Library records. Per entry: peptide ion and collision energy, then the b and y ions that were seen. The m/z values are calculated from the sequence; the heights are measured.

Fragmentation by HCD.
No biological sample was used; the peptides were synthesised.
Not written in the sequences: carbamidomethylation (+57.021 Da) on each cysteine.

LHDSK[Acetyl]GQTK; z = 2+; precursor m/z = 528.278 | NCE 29
471.736 (1000) y8++
805.405 (840) y7
251.150 (510) b2
690.378 (150) y6
366.177 (100) b3
147.113 (80) y1
248.160 (40) y2
433.241 (40) y4
603.346 (30) y5
808.395 (30) b7

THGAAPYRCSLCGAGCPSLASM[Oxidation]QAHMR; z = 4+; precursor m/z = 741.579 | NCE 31
239.114 (1000) b2
860.361 (620) b16++
947.419 (600) y8
876.381 (540) y7
622.797 (530) y11++
716.316 (450) b13++
780.346 (340) b15++
1244.587 (300) y11
751.835 (290) b14++
642.314 (250) y5
909.068 (250) y25+++
438.210 (240) b5
175.119 (220) y1
306.159 (220) y2
443.218 (220) y3
952.403 (200) b18++
514.255 (190) y4
296.135 (160) b3
367.172 (150) b4
474.213 (150) y8++
731.323 (150) y13++
789.349 (150) y6
1060.503 (140) y9
866.381 (130) y23+++
438.694 (70) y7++
520.566 (70) b15+++
530.755 (60) y9++
795.353 (60) y15++
930.399 (60) b26+++
477.880 (50) b13+++
687.806 (50) b12++
1147.535 (50) y10

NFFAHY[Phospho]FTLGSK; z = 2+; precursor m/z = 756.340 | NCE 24
625.784 (1000) y10++
1103.492 (440) y9
409.187 (430) b3
291.166 (400) y3
1032.455 (400) y8
699.318 (310) y11++
1250.561 (290) y10
262.119 (270) b2
895.396 (270) y7
552.250 (260) y9++
1221.513 (220) b9
516.731 (200) y8++
147.113 (180) y1
860.313 (120) b6
617.283 (100) b5
404.250 (90) y4
1108.429 (90) b8
234.145 (80) y2
1007.381 (80) b7
480.224 (70) b4
504.194 (60) b7++

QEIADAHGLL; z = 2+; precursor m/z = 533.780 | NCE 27
696.367 (1000) y7
809.452 (608) y8
625.330 (514) y6
258.108 (324) b2
510.303 (311) y5
132.102 (230) y1
405.229 (216) y8++
439.266 (135) y4
468.233 (135) b9++
371.193 (95) b3
938.494 (81) y9
411.691 (68) b8++
935.458 (54) b9
245.186 (27) y2
302.207 (27) y3
348.687 (27) y7++
822.374 (27) b8

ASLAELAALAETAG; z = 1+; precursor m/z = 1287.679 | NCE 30
727.398 (1000) b8
656.361 (890) b7
840.483 (480) b9
585.324 (340) b6
911.520 (230) b10
472.240 (200) b5
343.198 (110) b4
272.160 (60) b3
1040.562 (40) b11

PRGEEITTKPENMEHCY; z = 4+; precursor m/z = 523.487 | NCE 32
569.268 (1000) b5
705.295 (320) y11++
1079.392 (260) y8
285.138 (240) b5++
440.225 (170) b4
342.112 (150) y2
682.352 (130) b6
604.247 (120) y9++
479.171 (100) y3
654.771 (90) y10++
182.081 (80) y1
220.616 (70) b4++
540.200 (70) y8++
608.213 (50) y4
254.161 (40) b2
341.680 (40) b6++
392.203 (40) b7++
739.254 (40) y5
619.822 (30) b11++
761.837 (30) y12++
853.297 (30) y6
311.183 (20) b3
676.844 (20) b12++
982.339 (10) y7
1207.487 (10) y9